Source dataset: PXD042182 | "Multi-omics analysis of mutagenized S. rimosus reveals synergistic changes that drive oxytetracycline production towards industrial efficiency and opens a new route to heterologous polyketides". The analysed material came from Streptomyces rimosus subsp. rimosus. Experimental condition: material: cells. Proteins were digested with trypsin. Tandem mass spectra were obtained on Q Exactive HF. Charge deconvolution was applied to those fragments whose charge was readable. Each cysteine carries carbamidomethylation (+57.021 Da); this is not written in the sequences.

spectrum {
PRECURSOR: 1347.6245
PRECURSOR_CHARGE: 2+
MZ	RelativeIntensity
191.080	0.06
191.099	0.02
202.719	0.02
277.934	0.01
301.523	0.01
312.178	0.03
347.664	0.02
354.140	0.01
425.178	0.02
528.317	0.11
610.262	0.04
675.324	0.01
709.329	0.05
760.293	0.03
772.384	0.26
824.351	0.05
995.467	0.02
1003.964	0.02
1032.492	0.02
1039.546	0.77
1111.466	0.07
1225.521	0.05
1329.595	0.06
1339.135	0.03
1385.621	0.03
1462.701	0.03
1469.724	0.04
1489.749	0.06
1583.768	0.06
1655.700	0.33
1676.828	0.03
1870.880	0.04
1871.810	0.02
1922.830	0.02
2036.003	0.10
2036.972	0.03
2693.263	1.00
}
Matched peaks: 312.178 (y2 +HR) | 675.324 (y5 +PHE) | 772.384 (y6 +P) | 1039.546 (y9 +PGL) | 1469.724 (y13) | 1583.768 (y14 +N) | 1870.880 (y17 +TAD) | 425.178 (b4) | 610.262 (b7 +GGA) | 709.329 (b8 +V) | 824.351 (b9 +D) | 1111.466 (b12 +TAD) | 1225.521 (b13 +N) | 1655.700 (b17) | 1922.830 (b20 +PGL)
Candidate: DTAHGGAVDTADNPFADPGLPPHEHR, 0.90
Mods: none
Formula: C115H168N36O40
Protein match: Cytochrome bc1 complex Rieske iron-sulfur subunit (aioB, A0ABY3Z8I0)
Species: Streptomyces rimosus